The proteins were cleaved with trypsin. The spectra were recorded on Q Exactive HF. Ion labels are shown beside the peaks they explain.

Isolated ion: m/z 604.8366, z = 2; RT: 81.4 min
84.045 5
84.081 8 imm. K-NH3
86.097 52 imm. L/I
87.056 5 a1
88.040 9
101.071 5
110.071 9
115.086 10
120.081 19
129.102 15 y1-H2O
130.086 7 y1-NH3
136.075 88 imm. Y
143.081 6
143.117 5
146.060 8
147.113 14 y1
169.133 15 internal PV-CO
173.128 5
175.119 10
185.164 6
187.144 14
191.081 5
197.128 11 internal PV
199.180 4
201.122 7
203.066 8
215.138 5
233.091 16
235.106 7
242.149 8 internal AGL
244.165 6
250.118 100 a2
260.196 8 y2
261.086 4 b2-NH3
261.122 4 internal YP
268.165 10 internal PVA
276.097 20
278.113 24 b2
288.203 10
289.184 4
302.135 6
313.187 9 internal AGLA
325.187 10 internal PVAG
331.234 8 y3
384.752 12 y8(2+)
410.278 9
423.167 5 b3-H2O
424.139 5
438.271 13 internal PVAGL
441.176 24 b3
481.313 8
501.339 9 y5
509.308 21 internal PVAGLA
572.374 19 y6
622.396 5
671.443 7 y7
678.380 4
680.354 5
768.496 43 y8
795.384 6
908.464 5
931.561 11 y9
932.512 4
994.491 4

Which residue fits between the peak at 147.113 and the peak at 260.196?
Taking the difference yields 113.083, in agreement with leucine or isoleucine (L/I), residue mass 113.084.

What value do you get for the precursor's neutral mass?
Using (m/z − 1.00728) × 2, the mass is 1207.659 Da.

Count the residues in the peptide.
Its length is 11 residues.

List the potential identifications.
1) NYYPVAGLALK, high

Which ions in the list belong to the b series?
b2 and b3.